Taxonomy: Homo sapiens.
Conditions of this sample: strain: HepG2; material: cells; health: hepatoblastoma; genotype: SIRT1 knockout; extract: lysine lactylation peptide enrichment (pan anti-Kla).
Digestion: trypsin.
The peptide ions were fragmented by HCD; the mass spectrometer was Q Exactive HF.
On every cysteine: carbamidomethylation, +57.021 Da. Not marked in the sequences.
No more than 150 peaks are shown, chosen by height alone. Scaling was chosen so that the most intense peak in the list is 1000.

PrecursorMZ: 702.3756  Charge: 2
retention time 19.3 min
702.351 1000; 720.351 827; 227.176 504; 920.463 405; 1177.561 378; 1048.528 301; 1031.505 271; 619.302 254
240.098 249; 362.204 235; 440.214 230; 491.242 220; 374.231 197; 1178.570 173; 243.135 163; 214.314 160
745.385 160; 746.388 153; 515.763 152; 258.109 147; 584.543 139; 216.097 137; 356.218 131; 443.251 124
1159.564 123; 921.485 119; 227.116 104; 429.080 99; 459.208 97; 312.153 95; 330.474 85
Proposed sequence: LLEQK[+72.0211]TQESQK (75%); something unlisted (25%)
Peak identities: 216.10 (int SQ), 227.18 (b2), 240.10 (int EQ-H2O), 243.14 (int LE), 258.11 (int EQ), 356.22 (b3), 362.20 (y3), 491.24 (y4), 515.76 (y8-H2O²⁺), 619.30 (y5), 720.35 (y6), 920.46 (y7), 1031.51 (y8-NH3), 1048.53 (y8), 1159.56 (y9-H2O), 1177.56 (y9), 1178.57 (y9 13C)